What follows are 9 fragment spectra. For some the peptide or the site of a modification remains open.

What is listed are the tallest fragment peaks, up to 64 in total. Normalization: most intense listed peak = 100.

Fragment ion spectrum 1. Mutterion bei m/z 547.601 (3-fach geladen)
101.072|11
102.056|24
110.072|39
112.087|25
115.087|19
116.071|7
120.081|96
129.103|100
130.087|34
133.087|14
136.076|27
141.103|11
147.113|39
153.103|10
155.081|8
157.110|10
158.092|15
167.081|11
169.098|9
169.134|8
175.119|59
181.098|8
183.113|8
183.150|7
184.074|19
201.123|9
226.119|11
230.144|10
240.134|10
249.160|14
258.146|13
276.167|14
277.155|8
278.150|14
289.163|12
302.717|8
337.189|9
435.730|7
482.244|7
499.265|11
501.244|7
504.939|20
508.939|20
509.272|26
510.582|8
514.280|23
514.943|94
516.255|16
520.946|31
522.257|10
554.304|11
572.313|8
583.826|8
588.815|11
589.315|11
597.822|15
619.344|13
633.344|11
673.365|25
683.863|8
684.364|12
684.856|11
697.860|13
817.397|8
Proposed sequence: RSSS(ph)VAGSRPGLSGSR
Confidence: unlikely
Alternatives: RS(ph)SSVAGSRPGLSGSR (unlikely); RSS(ph)SVAGSRPGLSGSR (unlikely)
Peaks accounted for for the leading candidate:
112.09	immonium R-NH3
157.11	y1-H2O+
158.09	y1-NH3+
175.12	y1+
240.13	internal GLS-H2O
258.15	internal GLS
337.19	y7++
435.73	b9-H3PO4++
499.27	b5-H3PO4+
514.94	precursor-H3PO4+++
572.31	y12++
673.37	y7+
684.86	b15-H3PO4++

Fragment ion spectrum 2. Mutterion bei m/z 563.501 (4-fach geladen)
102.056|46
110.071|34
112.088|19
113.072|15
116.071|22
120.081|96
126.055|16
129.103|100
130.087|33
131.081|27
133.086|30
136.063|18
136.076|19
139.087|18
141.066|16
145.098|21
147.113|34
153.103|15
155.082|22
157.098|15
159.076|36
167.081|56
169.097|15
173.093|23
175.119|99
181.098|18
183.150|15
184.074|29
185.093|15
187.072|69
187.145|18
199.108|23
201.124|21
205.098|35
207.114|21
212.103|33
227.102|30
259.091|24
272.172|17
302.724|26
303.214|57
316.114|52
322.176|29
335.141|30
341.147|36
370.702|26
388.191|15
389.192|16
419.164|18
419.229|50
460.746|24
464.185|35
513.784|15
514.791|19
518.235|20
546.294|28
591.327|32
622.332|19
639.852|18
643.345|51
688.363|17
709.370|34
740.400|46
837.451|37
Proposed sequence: ASATPESGNTESTT(ph)PPPPHHR
Confidence: unlikely
Alternatives: ASAT(ph)PESGNTESTTPPPPHHR (unlikely); ASATPES(ph)GNTESTTPPPPHHR (unlikely); ASATPESGNTES(ph)TTPPPPHHR (unlikely)
Peaks accounted for for the leading candidate:
102.06	immonium E
110.07	immonium H
112.09	immonium R-NH3
131.08	a2+
141.07	b2-H2O+
159.08	b2+
175.12	y1+
212.10	b3-H2O+
322.18	y5++
370.70	y6++
419.23	y7++
460.75	y8-H3PO4++
546.29	y4+
643.35	y5+
740.40	y6+
837.45	y7+

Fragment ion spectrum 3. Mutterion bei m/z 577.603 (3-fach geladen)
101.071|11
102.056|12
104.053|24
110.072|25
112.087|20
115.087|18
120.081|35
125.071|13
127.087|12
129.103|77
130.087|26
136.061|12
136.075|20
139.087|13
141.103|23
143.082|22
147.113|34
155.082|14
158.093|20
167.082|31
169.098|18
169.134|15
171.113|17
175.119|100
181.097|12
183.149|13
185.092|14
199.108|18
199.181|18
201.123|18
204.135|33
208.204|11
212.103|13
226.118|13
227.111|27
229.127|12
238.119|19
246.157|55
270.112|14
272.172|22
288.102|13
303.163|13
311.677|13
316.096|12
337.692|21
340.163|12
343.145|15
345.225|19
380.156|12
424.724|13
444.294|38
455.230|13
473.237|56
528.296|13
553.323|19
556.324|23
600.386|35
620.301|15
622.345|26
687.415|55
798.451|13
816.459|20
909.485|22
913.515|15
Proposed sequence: RKAS(ph)QS(ph)PESGVVVAR
Confidence: confident
PTMs: phosphorylation on S4 and phosphorylation on S6; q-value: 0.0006
Peaks accounted for:
101.07	immonium Q
102.06	immonium E
112.09	immonium R-NH3
158.09	y1-NH3+
175.12	y1+
229.13	y2-NH3+
246.16	y2+
345.23	y3+
444.29	y4+
553.32	b5-H3PO4+
600.39	y6+
687.42	y7+
798.45	y8-H2O+
816.46	y8+
913.52	y9+

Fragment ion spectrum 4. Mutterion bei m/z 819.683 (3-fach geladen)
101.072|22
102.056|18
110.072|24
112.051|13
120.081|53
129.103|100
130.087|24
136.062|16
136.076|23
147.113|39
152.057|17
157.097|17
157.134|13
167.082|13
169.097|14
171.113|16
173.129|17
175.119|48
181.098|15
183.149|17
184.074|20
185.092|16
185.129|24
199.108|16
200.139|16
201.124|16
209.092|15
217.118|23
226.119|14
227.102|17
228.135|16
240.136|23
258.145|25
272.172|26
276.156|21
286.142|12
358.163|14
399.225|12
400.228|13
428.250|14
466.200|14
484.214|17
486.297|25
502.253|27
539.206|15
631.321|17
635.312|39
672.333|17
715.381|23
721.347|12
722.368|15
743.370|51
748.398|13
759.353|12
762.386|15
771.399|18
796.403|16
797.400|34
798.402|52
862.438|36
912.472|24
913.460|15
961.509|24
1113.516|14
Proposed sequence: LREEGSAPTGDDDEKSST(ph)PEEK
Confidence: possible
Alternatives: LREEGSAPTGDDDEKS(ph)STPEEK (unlikely); LREEGSAPTGDDDEKSS(ph)TPEEK (unlikely)
Peaks accounted for for the leading candidate:
102.06	immonium E
129.10	y1-H2O+
130.09	y1-NH3+
147.11	y1+
258.15	y2-H2O+
276.16	y2+
484.21	y8-H2O++
502.25	y4+
672.33	b6+
743.37	b7+
759.35	y7-H3PO4+
1113.52	b11+

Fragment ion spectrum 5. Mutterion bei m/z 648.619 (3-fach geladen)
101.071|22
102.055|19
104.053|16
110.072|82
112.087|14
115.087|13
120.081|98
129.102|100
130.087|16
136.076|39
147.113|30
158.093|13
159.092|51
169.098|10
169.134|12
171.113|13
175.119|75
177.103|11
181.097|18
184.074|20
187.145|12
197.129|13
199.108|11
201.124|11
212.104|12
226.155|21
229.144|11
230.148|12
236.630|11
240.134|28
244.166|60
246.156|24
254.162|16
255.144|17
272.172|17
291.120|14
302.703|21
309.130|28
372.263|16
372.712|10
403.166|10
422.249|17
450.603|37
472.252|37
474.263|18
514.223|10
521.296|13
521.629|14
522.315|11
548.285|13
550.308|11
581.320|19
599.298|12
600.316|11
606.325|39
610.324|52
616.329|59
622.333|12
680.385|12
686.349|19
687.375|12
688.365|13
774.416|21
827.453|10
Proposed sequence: NGHFGTNQS(ph)FSWEKPK
Confidence: likely
Alternatives: NGHFGT(ph)NQSFSWEKPK (unlikely)
Peaks accounted for for the leading candidate:
101.07	immonium Q
102.06	immonium E
110.07	immonium H
120.08	immonium F
129.10	y1-H2O+
130.09	y1-NH3+
147.11	y1+
159.09	immonium W
226.16	y2-H2O+
244.17	y2+
291.12	b3-H2O+
309.13	b3+
372.26	y3+
687.38	y5+
774.42	y6+

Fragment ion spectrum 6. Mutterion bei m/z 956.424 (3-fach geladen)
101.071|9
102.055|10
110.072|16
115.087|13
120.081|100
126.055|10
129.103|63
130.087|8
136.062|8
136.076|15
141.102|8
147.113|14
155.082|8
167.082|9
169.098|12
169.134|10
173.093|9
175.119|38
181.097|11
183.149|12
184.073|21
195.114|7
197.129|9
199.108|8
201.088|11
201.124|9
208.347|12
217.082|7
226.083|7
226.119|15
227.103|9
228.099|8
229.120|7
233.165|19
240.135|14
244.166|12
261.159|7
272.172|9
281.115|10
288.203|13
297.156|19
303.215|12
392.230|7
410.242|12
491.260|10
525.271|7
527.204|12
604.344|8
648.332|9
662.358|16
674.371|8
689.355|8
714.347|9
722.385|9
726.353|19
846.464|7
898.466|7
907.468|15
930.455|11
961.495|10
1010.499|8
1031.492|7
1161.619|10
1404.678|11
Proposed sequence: SSADTT(ph)PPPQLDTLSNMTGFPM(ox)SFTK
Confidence: unlikely
Alternatives: SSADTTPPPQLDTLS(ph)NMTGFPM(ox)SFTK (unlikely); S(ph)SADTTPPPQLDTLSNMTGFPM(ox)SFTK (unlikely); SSADTTPPPQLDT(ph)LSNMTGFPM(ox)SFTK (unlikely)
Peaks accounted for for the leading candidate:
101.07	immonium Q
120.08	immonium F
129.10	y1-H2O+
130.09	y1-NH3+
147.11	y1+
228.10	b3-H2O+
726.35	y6+
930.46	y8+
1031.49	y9+

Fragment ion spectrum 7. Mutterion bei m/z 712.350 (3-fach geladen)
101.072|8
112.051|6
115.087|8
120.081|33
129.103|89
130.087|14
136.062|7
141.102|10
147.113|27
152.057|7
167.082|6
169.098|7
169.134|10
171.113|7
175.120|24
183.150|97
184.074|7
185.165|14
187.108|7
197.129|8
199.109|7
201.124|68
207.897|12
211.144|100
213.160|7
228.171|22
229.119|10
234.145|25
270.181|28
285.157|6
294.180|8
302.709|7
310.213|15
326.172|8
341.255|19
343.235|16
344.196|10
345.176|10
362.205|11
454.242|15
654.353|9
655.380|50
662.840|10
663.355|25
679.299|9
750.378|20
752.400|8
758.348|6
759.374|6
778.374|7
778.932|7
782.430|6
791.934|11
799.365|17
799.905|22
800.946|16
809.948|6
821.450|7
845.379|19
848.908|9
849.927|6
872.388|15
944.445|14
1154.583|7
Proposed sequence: DIPLVSSSSSSRPS(ph)PPVQSK
Confidence: possible
Alternatives: DIPLVSSSSSS(ph)RPSPPVQSK (unlikely); DIPLVSSS(ph)SSSRPSPPVQSK (unlikely); DIPLVSSSS(ph)SSRPSPPVQSK (unlikely)
Peaks accounted for for the leading candidate:
101.07	immonium Q
129.10	y1-H2O+
130.09	y1-NH3+
147.11	y1+
201.12	a2+
229.12	b2+
234.15	y2+
294.18	internal PPV
310.21	internal PLV
326.17	b3+
344.20	y3-H2O+
345.18	y3-NH3+
362.21	y3+
655.38	y6+
750.38	y15-H3PO4++
799.37	y15++
799.91	y16-H3PO4++
821.45	y8-H3PO4+
848.91	y16++

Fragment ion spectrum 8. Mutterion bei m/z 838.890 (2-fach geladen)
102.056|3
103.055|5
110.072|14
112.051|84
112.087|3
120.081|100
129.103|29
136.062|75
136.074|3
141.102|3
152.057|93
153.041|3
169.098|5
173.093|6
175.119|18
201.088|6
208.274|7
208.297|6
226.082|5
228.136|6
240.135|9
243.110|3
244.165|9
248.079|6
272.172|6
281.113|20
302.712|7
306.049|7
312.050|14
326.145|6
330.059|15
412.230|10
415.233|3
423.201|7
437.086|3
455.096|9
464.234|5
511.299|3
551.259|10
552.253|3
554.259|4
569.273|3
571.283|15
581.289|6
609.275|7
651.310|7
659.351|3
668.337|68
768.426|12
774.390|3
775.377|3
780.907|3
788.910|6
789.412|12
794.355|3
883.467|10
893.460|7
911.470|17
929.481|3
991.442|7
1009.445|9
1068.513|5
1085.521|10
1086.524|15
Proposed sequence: S(ph)RSVVANSQPPGGNQV
Confidence: possible
Alternatives: SRS(ph)VVANSQPPGGNQV (possible)
Peaks accounted for for the leading candidate:
112.09	immonium R-NH3
228.14	y2-H2O+
412.23	b4-H3PO4+
511.30	b5-H3PO4+
554.26	y6-NH3+
571.28	y6+
609.28	b5+
651.31	y7-NH3+
668.34	y7+
794.36	b7+
911.47	b9-H3PO4+
991.44	b9-H2O+
1009.45	b9+
1068.51	y11+

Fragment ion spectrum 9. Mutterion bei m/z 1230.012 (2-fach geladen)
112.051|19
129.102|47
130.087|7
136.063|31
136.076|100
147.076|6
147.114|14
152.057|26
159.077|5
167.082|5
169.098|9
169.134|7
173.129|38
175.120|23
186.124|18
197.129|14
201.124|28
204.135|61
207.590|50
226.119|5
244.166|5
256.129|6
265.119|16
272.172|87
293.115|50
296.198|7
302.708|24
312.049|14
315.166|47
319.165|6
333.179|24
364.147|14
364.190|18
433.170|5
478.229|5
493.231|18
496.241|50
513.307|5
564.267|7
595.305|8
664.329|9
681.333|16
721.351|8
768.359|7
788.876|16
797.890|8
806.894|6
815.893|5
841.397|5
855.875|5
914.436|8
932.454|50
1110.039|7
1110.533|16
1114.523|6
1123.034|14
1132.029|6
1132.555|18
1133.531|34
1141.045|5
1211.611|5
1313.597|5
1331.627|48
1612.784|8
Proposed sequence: SLYEASPGGERTT(ph)PNGS(ph)VYEGK
Confidence: likely
Alternatives: SLYEASPGGERT(ph)TPNGS(ph)VYEGK (unlikely); SLYEAS(ph)PGGERTTPNGS(ph)VYEGK (unlikely)
Peaks accounted for for the leading candidate:
129.10	y1-H2O+
130.09	y1-NH3+
136.08	immonium Y
147.11	y1+
159.08	internal AS
173.13	a2+
186.12	y2-H2O+
201.12	b2+
204.14	y2+
256.13	internal ASP
265.12	internal YE-CO
293.12	internal YE
315.17	y3-H2O+
333.18	y3+
364.19	b3+
478.23	y4-H2O+
493.23	b4+
496.24	y4+
564.27	b5+
595.31	y5+
664.33	y6-H3PO4+
721.35	y7-H3PO4+
855.88	y16-H3PO4++
932.45	y9-H3PO4+
1331.63	b13-H3PO4+

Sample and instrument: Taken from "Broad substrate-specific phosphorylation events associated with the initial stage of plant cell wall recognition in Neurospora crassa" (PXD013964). Source organism: Neurospora crassa. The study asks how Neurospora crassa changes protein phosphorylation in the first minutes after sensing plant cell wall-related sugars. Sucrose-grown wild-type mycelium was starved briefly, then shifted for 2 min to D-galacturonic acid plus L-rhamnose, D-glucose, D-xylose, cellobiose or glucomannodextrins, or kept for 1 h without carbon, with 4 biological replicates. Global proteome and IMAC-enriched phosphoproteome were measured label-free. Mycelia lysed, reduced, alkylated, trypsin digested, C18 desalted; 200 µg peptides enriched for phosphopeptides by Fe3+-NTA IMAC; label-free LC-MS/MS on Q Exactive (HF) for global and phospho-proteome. Proteolysis was carried out with trypsin.